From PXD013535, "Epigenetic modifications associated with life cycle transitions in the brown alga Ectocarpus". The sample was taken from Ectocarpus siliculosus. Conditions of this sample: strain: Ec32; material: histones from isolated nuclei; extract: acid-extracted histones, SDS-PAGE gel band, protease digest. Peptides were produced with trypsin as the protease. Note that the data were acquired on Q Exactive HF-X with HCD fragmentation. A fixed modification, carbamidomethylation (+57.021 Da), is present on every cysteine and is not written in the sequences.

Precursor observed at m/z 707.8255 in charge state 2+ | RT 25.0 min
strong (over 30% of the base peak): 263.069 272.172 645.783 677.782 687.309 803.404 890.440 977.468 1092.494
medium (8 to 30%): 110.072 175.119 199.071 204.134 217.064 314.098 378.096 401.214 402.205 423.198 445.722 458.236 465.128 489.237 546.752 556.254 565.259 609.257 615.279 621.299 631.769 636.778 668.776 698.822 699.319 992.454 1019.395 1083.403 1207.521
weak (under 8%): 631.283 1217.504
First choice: N[+0.9840]AVHTEDSVEQGK (prob. 0.40)
Measured neutral mass: 1413.636 Da
Interpreted peaks: 110.072 = imm H | 204.134 = y2 | 423.198 = b4 | 556.254 = y10-H2O^2 | 565.259 = y10^2 | 698.822 = p-H2O^2 | 699.319 = p-NH3^2 | 992.454 = y9